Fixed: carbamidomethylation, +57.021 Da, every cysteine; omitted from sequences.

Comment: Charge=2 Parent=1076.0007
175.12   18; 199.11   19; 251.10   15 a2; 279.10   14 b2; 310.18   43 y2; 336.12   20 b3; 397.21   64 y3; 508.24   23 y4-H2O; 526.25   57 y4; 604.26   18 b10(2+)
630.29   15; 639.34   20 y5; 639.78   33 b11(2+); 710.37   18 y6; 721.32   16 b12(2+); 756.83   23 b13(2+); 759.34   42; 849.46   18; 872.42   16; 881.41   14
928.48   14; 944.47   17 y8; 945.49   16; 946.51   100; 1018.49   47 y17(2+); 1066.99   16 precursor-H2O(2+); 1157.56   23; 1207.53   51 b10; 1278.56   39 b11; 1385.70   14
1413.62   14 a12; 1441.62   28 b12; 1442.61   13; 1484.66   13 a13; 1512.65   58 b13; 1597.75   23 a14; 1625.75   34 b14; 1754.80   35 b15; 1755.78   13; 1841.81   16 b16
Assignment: DYGITREEQDAYAIESYK (prob. 0.99)
Modifications: none; Calculated monoisotopic mass: 2149.9804 Da; Explained intensity: 69%; Bond coverage: 10 of 17; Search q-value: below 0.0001; From protein: Acetyl-CoA C-acetyltransferase (CELE_T02G5.7, Q22101); Precursor neutral mass: 2149.987 Da; Residues whose order the peaks leave open: I4-D10, Y17-K18

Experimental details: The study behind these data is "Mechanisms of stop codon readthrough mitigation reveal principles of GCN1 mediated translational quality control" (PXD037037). Organisms in this study: Caenorhabditis elegans and Homo sapiens. Protein digestion was performed with trypsin. Mass spectrometer Q Exactive HF, fragmentation HCD.